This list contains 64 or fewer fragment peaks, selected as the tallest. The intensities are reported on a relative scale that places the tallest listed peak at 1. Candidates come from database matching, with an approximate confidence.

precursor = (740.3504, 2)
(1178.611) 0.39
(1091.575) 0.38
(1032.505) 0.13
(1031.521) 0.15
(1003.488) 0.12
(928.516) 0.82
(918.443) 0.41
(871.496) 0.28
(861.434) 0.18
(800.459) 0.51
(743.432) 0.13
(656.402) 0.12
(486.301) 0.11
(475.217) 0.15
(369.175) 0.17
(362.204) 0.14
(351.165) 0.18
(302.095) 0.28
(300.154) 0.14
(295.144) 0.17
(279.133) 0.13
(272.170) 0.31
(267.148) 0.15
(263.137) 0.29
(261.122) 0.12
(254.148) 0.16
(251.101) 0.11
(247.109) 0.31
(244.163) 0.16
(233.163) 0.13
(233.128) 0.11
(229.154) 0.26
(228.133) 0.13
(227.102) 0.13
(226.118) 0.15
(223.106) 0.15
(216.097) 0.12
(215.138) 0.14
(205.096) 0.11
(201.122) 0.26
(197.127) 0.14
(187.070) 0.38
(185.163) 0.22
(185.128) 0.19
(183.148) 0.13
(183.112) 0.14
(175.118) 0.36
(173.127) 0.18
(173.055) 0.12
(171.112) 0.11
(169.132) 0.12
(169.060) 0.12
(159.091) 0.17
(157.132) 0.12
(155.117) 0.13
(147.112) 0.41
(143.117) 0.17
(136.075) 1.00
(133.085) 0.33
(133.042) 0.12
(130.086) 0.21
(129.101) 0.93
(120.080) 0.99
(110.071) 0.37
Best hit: DGEFLGADLEQASK
Posterior probability: 90%
Other candidates: nothing close
Chemical formula: C63H98N16O25
Theoretical neutral mass: 1478.6889 Da
Error: -1.8 ppm
Intensity explained: 26%
Residues whose order the peaks leave open: D1-G2, A7-S13
Ion assignments: y1 = 147.11; y8 = 861.43; y9 = 918.44; y10 = 1031.52; y11 = 1178.61; b2 = 173.06; b3 = 302.10; y1-H2O = 129.10; y1-NH3 = 130.09; imm(F) = 120.08
Further peaks fit a co-eluting peptide: EGLSYGAGSGITLPR, 2+, precursor 739.39. Ions: y1 = 175.12; b2 = 187.07; y2 = 272.17; b3 = 300.15; y4 = 486.30; y6 = 656.40; y7 = 743.43; y8 = 800.46; y9 = 871.50; y10 = 928.52; y11 = 1091.58

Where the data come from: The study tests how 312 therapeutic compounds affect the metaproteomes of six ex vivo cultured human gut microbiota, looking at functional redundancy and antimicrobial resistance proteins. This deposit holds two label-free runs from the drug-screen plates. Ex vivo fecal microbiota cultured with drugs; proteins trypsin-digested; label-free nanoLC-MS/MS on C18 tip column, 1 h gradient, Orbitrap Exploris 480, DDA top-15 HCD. The sample: organism: human gut metagenome; material: feces (ex vivo cultured gut microbiota). Proteolytic enzyme: trypsin. For these measurements the instrument was Orbitrap Exploris 480 and fragmentation was done by HCD.